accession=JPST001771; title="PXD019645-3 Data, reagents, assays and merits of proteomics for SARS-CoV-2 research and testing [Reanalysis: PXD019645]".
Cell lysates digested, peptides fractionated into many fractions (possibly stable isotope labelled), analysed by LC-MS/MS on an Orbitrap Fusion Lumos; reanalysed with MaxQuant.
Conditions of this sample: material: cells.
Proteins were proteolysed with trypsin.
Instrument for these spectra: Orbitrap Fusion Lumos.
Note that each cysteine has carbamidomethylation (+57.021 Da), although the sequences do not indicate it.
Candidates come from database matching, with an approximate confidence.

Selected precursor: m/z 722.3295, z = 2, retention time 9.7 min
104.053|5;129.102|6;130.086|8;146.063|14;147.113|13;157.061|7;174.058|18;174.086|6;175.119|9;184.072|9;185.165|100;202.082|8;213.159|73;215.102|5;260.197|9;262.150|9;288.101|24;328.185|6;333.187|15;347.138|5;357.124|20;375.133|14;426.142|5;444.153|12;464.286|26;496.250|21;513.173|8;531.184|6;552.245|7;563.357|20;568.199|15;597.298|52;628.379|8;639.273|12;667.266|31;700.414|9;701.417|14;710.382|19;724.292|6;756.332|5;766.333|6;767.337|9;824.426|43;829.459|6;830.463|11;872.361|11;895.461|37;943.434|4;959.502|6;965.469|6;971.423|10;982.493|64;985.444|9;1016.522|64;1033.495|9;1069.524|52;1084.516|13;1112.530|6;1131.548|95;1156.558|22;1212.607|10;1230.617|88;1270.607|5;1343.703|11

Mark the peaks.
175.119 [y1], 262.150 [y2], 333.187 [y3], 496.250 [y4], 597.298 [y5], 710.382 [y6], 824.426 [y7], 895.461 [y8], 982.493 [y9], 1069.524 [y10], 1156.558 [y11], 1270.607 [y12], 174.058 [b1], 288.101 [b2], 375.133 [b3], 965.469 [y9-NH3], 357.124 [b3-H2O], 444.153 [b4-H2O], 531.184 [b5-H2O], 146.063 [a1], 347.138 [a3], 104.053 [immonium M]

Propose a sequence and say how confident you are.
#1 (ac)-MNSSSANITYASR (confidence 0.99)

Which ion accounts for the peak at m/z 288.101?
The signal at m/z 288.101 corresponds to b2, namely the first 2 residues (MN), charge 1+.